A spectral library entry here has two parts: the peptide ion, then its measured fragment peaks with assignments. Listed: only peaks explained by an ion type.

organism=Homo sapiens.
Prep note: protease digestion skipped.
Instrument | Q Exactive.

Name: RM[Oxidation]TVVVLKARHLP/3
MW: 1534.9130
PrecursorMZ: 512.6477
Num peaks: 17
229.154 100 y2
366.208 17 y3
491.309 6 precursor-CH4SO+++
504.261 11 b4
539.329 6 b5-CH4SO
593.352 13 y5
603.332 25 b5
638.398 7 b6-CH4SO
702.395 24 b6
710.933 8 b12++
721.455 25 y6
815.474 8 b7
834.529 18 y7
933.614 4 y8
1307.766 22 b11
1356.861 24 b12-CH4SO
1535.919 14 precursor
Assignment confidence: almost certain

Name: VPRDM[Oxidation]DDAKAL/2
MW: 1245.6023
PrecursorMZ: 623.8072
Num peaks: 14
132.102 5 y1
203.139 8 y2
331.233 11 y3
402.271 12 y4
513.739 5 b9-H2O++
730.324 4 b6
781.348 19 b7-CH4SO
845.345 59 b7
852.382 20 b8-CH4SO
916.384 100 b8
1044.477 36 b9
1051.509 42 b10-CH4SO
1097.503 43 b10-H2O
1115.514 88 b10
Assignment confidence: almost certain